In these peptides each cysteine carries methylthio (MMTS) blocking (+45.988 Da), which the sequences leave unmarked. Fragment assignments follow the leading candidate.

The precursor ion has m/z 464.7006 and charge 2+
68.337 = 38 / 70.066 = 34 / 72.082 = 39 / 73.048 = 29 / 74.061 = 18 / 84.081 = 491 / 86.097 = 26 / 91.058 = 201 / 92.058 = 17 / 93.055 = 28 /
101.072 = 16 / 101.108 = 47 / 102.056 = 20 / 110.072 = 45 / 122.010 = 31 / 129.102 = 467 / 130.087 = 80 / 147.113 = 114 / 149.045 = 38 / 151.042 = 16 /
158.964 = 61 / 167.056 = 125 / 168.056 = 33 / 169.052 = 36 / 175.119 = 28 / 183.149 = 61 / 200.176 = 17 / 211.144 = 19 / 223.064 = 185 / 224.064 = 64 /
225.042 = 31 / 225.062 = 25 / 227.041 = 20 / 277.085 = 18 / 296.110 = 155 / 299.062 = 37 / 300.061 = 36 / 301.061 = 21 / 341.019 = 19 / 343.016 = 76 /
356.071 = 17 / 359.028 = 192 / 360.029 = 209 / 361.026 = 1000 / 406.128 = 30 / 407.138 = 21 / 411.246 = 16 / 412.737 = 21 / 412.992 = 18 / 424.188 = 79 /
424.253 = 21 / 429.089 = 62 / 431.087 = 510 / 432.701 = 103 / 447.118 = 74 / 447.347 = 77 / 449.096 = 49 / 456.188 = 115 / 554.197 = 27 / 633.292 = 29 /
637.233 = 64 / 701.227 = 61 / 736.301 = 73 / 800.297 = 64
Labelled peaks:
| m/z | ion |
|---|---|
| 147.113 | y1 |
| 296.110 | y2 |
| 554.197 | y4 |
| 701.227 | y5 |
| 800.297 | y6 |
| 633.292 | b5 |
| 129.102 | y1-H2O |
| 130.087 | y1-NH3 |
| 407.138 | y3-H2O |
| 637.233 | y5-CH4SO |
| 736.301 | y6-CH4SO |
| 211.144 | b2-NH3 |
| 101.108 | a1 |
| 200.176 | a2 |
| 432.701 | parent-CH4SO^2+ |
| 456.188 | parent-NH3^2+ |
| 72.082 | imm V |
| 84.081 | imm K-NH3 |
| 102.056 | imm E |
Interpretation: KVM(ox)EECK (fairly high, 90%)
Elemental formula: C36H65N9O13S3
Intensity explained: 35%
Bonds covered: 5 of 6
Protein: Vesicle-associated membrane protein-associated protein B/C (VAPB, O95292)
Taxon: Homo sapiens
Residues whose order the peaks leave open: none

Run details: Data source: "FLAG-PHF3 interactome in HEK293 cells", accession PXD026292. The analysed material came from Homo sapiens. Recorded for this sample: strain: HEK293T; material: cells (anti-FLAG immunoprecipitate); treatment: empty vector control; time: 48 h after transfection; extract: glycine eluate, trypsin digest. Digested with trypsin. The instrument was Q Exactive, and the fragmentation method was HCD.